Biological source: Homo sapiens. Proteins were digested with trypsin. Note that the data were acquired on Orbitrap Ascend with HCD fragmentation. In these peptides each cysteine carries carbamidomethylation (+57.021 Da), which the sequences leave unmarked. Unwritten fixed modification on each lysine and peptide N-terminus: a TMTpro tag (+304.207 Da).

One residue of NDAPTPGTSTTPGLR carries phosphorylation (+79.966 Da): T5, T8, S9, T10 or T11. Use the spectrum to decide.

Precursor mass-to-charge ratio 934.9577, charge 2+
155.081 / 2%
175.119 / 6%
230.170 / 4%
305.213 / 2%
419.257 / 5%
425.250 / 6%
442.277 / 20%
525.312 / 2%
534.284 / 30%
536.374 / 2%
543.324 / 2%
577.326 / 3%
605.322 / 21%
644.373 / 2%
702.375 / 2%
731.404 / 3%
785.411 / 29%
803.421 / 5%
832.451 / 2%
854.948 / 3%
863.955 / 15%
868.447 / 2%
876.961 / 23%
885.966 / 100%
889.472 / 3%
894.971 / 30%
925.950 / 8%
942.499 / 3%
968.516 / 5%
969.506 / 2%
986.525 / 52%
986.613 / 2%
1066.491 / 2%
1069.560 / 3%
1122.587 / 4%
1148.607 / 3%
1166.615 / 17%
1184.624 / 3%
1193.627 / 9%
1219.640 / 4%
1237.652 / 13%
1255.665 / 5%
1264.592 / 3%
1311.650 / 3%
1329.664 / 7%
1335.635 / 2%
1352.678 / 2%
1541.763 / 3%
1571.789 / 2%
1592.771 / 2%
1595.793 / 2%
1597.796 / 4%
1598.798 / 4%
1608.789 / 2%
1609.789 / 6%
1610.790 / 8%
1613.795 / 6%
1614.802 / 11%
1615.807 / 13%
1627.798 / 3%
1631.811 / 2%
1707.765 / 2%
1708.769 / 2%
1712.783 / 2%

y8 at 832.451, y9 at 889.472 and y10 at 986.525 can be explained by T5 but not by T8. The fragment evidence, y7 at 731.404, y9 at 889.472 and y10 at 986.525, agrees with T5 but not with S9. A modification at T5 accounts for y7 at 731.404, y9 at 889.472 and y10 at 986.525, whereas one at T10 does not. It is on T5, making the peptide NDAPT(ph)PGTSTTPGLR.

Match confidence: high, 99%
Ion assignments:
m/z 155.081: int. PG
m/z 175.119: y1
m/z 305.213: intact tag
m/z 419.257: b1
m/z 425.250: y4-NH3
m/z 442.277: y4
m/z 525.312: y5-H2O
m/z 534.284: b2
m/z 543.324: y5
m/z 577.326: a3
m/z 605.322: b3
m/z 644.373: y6
m/z 702.375: b4
m/z 731.404: y7
m/z 785.411: b5-H3PO4
m/z 832.451: y8
m/z 885.966: prec-H3PO4²⁺
m/z 889.472: y9
m/z 925.950: prec-H2O²⁺
m/z 968.516: y10-H2O
m/z 969.506: y10-NH3
m/z 986.525: y10
m/z 1069.560: y11-H3PO4
m/z 1166.615: y12-H3PO4
m/z 1237.652: y13-H3PO4
m/z 1264.592: y12
m/z 1329.664: b11-H3PO4
m/z 1335.635: y13
m/z 1352.678: y14-H3PO4